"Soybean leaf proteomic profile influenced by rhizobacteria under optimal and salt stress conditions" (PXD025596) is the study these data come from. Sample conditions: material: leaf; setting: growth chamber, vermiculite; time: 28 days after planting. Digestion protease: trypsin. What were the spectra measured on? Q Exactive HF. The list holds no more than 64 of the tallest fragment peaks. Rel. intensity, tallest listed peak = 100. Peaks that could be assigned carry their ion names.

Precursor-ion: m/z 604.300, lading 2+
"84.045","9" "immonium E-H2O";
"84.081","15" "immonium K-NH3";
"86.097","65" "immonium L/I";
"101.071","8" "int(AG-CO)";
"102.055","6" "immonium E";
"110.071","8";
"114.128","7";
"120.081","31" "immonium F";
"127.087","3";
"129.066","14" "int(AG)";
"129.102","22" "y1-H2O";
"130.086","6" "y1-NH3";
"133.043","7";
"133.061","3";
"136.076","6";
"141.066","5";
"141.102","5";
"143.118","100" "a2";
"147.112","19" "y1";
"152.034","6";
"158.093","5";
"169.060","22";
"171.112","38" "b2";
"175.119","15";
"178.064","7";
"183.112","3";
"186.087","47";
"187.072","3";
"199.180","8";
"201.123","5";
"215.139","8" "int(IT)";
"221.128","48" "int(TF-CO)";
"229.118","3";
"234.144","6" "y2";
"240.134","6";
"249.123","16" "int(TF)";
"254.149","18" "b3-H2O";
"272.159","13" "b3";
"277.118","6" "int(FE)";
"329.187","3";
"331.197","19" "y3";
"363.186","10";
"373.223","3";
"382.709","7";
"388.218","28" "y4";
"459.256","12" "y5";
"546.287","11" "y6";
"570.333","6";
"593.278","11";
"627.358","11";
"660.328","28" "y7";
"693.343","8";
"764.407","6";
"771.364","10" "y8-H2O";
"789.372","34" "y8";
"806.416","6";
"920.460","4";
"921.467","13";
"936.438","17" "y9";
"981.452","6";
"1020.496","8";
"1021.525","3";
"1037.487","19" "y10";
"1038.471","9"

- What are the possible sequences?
  #1 GITFENSAGPSK, confident, 99%

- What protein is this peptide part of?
  Pectinesterase (LOC100813592, K7MZI8), residues 395 to 406.

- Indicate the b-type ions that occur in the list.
  b2 and b3.

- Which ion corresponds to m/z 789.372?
  The m/z 789.372 peak is y8, meaning the last 8 residues (ENSAGPSK), charge 1+.